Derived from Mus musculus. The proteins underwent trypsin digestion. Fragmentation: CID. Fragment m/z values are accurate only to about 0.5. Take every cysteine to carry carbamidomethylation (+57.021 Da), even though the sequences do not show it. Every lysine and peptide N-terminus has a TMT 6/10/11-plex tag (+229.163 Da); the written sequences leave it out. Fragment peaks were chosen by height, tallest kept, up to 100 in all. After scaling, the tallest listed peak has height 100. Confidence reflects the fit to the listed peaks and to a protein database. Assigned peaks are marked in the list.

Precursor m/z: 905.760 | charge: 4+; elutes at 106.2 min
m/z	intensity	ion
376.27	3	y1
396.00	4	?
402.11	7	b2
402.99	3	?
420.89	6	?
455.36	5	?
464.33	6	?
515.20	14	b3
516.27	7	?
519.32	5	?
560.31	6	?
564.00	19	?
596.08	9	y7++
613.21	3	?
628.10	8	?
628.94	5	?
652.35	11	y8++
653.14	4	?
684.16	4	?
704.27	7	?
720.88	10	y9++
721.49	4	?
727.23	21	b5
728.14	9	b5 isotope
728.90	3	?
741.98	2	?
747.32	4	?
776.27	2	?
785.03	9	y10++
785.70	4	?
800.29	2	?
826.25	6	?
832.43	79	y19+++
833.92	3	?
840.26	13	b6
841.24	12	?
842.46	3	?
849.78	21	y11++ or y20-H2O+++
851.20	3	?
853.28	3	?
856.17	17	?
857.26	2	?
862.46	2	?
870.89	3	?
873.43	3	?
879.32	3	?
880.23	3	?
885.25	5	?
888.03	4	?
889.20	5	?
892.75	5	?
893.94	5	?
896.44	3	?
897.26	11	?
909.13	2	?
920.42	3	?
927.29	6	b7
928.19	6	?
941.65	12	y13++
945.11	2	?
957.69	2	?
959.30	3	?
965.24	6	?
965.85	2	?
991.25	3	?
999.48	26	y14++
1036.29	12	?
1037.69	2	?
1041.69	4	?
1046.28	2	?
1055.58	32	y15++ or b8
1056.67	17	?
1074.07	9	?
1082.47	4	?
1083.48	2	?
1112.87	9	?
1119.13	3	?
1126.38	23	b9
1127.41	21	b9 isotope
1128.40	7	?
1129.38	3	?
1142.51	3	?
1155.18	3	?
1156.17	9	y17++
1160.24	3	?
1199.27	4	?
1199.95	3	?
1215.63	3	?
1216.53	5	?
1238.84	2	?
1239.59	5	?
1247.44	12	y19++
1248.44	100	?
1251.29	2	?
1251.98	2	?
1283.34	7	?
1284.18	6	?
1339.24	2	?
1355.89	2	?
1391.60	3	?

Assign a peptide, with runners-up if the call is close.
GDIPDLSQAPSSLLDALEQHLASLEGKK
Estimated probability: 99%

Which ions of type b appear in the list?
b2, b3, b5, b6, b7 and b9.

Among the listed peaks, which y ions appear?
y1, y7, y8, y9, y10, y13, y14, y17 and y19.

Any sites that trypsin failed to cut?
No cut occurred after K27, so the count is 1.

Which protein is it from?
Phosphatidylinositol-binding clathrin assembly protein (Picalm, Q7M6Y3), residues 262 to 289.